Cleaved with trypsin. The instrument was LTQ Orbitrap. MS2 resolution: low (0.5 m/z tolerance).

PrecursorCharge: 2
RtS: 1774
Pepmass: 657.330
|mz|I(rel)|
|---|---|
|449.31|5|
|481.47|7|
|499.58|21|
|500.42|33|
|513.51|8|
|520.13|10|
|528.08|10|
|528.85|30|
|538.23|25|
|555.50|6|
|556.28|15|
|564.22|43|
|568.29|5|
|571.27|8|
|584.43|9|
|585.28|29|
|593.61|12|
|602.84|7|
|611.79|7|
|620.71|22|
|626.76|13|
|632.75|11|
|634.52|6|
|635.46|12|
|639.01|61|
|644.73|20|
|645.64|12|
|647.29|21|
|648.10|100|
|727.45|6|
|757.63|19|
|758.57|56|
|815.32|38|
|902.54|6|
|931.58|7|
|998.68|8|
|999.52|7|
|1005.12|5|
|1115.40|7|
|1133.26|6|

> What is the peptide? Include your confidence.
GEAGPSGPPGPTGAR[+6.0201]
Est. probability: 99%
Runners-up: n/a

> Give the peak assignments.
ion	m/z
prec-H2O^2	648.10
y8	758.57
y6	564.22
y9	815.32
y11^2	500.42
y12^2	528.85
b7-H2O	538.23
b7	556.28
b8-H2O	635.46
b14-H2O	1115.40
y10	902.54

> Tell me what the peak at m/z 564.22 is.
At m/z 564.22: y6, corresponding to the last 6 residues (GPTGAR), charge 1+.

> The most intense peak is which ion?
For m/z 648.10, the assignment is prec-H2O^2: the whole peptide after loss of water.

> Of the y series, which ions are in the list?
y6, y8, y9, y10, y11 and y12.

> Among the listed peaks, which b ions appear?
b7.